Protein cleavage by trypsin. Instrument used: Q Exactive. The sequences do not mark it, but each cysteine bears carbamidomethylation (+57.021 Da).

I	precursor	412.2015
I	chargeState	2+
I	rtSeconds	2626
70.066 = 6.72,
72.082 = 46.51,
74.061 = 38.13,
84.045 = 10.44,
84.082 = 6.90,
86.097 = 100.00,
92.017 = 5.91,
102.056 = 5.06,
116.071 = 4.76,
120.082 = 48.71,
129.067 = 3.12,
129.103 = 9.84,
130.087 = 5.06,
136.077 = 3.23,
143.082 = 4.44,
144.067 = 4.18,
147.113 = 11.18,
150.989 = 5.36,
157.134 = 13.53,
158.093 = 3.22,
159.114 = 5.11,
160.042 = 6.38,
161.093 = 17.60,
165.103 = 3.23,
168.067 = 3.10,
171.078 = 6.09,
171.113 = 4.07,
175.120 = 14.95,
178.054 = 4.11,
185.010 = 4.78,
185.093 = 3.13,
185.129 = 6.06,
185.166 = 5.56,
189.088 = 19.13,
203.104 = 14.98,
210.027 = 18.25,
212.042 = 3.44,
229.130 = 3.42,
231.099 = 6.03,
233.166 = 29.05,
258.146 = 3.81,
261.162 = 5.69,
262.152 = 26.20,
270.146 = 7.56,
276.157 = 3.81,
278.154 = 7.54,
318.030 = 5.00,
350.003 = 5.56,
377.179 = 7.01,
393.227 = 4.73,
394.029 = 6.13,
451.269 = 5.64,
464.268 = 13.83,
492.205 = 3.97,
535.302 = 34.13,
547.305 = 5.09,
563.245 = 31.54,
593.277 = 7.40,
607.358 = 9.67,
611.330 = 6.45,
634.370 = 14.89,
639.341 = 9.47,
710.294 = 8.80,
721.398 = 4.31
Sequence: LFADDSR, fairly confident
Calculated mass: 822.3872 Da
Mass error: +1.5 ppm
Share of listed intensity explained: 36%
Backbone bonds with an ion: 5 of 6
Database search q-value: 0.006
Observed mass: 822.388 Da
Peak identities: 175.120 y1, 262.152 y2, 377.179 y3, 492.205 y4, 563.245 y5, 261.162 b2, 158.093 y1-17, 233.166 a2, 86.097 imm(L/I), 120.082 imm(F)
Another precursor seems to contribute: TSVAAFAR, charge 2, m/z 411.73; its peaks: 189.088 b2, 393.227 y3, 535.302 y5, 634.370 y6, 721.398 y7